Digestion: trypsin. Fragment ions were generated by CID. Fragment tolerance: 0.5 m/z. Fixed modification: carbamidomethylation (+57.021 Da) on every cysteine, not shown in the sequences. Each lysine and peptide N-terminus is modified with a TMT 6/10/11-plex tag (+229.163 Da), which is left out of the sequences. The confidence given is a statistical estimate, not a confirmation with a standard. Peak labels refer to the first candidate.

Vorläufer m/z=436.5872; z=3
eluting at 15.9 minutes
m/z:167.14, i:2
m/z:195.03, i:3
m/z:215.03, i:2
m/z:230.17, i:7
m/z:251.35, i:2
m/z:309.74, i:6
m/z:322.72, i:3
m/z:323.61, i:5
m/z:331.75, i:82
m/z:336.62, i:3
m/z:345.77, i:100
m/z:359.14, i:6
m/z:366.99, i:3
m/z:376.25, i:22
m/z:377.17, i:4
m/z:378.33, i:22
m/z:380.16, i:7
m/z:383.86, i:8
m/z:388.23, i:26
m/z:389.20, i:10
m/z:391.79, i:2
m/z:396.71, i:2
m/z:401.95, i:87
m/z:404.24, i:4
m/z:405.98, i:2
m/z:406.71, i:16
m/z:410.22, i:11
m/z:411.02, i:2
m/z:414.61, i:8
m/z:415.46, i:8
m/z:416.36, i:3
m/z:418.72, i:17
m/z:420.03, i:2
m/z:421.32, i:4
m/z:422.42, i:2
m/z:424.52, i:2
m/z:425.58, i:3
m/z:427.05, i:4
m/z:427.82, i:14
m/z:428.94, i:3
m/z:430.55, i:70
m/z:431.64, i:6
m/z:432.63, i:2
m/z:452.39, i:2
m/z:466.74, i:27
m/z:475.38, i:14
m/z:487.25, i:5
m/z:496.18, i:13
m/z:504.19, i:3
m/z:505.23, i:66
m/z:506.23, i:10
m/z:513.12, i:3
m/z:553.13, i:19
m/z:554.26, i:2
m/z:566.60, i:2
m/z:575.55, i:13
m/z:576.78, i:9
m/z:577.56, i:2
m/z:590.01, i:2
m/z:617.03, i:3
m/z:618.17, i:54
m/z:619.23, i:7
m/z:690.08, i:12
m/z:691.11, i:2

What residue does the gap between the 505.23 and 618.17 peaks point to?
The gap amounts to 112.94; the matching residue is leucine or isoleucine (L/I) at residue mass 113.08.

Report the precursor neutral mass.
The expression (m/z − 1.00728) × 3 evaluates to 1306.740 Da.

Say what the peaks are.
y1 +K at 376.25, y2 +E at 505.23, y3 +L at 618.17, y4++ +H at 378.33, y5++ +G at 406.71, y6++ +H at 475.38, b2 +EH at 496.18, b3 +G at 553.13, b4 +H at 690.08, b4++ at 345.77, b5++ +L at 401.95, b6++ +E at 466.74, y2-H2O at 487.25, p-H2O+++ at 430.55, y1 iso1 at 377.17, y2 iso1 at 506.23, b3 iso1 at 554.26, y3 iso1 at 619.23, b4 iso1 at 691.11

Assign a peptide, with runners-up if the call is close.
EHGHLEK - 99%

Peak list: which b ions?
b2, b3, b4, b5 and b6.

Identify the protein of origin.
Acetoacetyl-CoA synthetase (Aacs, Q9D2R0), residues 216 to 222.

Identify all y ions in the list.
y1, y2, y3, y4, y5 and y6.

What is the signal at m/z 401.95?
m/z 401.95 corresponds to b5++, i.e. the first 5 residues (EHGHL), charge 2+.